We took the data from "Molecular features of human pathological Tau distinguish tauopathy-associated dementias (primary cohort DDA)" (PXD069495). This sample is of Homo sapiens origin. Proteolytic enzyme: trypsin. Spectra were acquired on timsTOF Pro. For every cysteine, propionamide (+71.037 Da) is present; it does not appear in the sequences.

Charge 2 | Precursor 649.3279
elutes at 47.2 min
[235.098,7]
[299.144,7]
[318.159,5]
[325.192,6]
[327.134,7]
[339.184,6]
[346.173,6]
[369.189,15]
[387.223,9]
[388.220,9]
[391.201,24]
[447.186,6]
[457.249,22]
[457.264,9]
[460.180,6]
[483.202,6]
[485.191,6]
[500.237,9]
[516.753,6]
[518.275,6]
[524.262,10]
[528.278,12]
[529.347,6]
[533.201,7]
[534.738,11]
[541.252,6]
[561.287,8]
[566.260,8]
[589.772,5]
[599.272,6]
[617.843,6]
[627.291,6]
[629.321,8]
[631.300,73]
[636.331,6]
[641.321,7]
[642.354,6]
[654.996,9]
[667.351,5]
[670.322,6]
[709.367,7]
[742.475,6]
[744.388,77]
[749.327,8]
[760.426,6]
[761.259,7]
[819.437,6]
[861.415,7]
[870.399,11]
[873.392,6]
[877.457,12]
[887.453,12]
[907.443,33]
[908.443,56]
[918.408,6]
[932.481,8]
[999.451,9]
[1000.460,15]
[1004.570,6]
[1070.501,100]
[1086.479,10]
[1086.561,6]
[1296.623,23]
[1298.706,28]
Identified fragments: y8 (1070.501) | y6 (744.388) | y5 (631.300) | y7 (907.443) | b3 (391.201) | y4 (457.249) | y3-NH3 (369.189) | int(YY) (327.134) | b5 (667.351)
Proposed peptide: NIYYLCAPNR
Conf.: 0.99
Modifications: only the fixed ones
Formula: C58H88N16O16S
Monoisotopic mass: 1296.6285 Da
Share of listed intensity explained: 42%
Backbone bonds with an ion: 5 of 9
From protein: Heat shock protein 75 kDa, mitochondrial (TRAP1, Q12931)
Organism: Homo sapiens
Precursor neutral mass: 1296.641 Da
Order not fixed by the main ion series: N1-I2, A7-R10